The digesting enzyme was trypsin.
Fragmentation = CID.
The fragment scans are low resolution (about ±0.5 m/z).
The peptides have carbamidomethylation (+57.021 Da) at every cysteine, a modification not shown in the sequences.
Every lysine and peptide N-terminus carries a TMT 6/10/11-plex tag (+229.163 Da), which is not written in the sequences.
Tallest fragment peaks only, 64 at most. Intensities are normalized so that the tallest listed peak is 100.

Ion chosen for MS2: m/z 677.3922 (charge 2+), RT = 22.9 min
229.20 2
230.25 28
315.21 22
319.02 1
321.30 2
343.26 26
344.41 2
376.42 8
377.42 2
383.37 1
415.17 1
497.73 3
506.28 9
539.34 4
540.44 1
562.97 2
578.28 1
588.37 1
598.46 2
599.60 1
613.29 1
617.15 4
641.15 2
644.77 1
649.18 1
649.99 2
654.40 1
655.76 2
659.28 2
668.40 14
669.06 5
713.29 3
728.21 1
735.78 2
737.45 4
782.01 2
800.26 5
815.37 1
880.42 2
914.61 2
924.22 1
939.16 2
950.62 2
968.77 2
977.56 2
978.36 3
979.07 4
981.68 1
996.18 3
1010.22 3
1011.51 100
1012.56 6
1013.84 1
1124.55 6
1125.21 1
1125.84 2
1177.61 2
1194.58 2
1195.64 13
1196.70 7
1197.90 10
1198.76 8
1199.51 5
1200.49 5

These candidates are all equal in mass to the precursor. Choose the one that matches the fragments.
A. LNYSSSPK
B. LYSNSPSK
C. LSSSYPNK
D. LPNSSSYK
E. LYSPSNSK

Answer: D
Number of matched b and y ions: 5 for A, 5 for B, 6 for C, 12 for D and 5 for E.

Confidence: confident, 99%
Fragment ions: a1 at 315.21 | b1 at 343.26 | y1 at 376.42 | y1 M+1 at 377.42 | y7(2+) at 506.28 | y2 at 539.34 | y2 M+1 at 540.44 | p-H2O(2+) at 668.40 | y4 at 713.29 | b7 at 978.36 | y7 at 1011.51 | y7 M+1 at 1012.56